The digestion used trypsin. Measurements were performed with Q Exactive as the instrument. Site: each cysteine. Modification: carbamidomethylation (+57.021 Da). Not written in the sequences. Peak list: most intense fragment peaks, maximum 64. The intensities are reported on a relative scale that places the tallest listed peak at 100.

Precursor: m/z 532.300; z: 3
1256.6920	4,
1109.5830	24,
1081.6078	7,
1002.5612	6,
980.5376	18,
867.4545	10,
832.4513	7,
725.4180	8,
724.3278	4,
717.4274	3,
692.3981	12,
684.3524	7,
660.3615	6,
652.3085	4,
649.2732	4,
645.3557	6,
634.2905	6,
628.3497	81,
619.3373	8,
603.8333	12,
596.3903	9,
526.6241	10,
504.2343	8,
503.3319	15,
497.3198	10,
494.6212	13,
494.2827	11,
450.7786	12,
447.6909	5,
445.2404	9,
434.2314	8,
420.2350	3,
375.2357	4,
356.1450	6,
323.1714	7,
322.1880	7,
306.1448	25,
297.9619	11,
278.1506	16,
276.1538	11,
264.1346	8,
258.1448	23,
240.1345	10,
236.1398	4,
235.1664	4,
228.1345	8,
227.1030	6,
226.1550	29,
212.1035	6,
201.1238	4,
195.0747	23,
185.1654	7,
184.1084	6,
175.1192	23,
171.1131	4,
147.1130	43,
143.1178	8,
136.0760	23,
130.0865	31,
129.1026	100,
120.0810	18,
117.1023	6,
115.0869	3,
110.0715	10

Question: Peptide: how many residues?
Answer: A total of 13 residues.

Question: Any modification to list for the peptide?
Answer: No modification to report.

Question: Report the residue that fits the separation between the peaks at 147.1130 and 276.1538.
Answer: A residue mass of 129.0426, that of glutamate (E), matches the observed gap of 129.0408.

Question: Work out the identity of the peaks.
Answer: 147.1130 is y1, 276.1538 is y2, 450.7786 is y7^2, 628.3497 is y10^2, 692.3981 is y11^2, 494.2827 is y12^3, 212.1035 is b2, 603.8333 is b10^2, 660.3615 is b11^2, 129.1026 is y1-H2O, 130.0865 is y1-NH3, 258.1448 is y2-H2O, 619.3373 is y10-H2O^2, 195.0747 is b2-NH3, 322.1880 is b3-H2O, 323.1714 is b3-NH3, 184.1084 is a2, 526.6241 is p-NH3^3, 356.1450 is internal PEE, 494.6212 is y12^3 iso1

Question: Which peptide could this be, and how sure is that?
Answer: {"NPKPEELREIIEK": "99%"}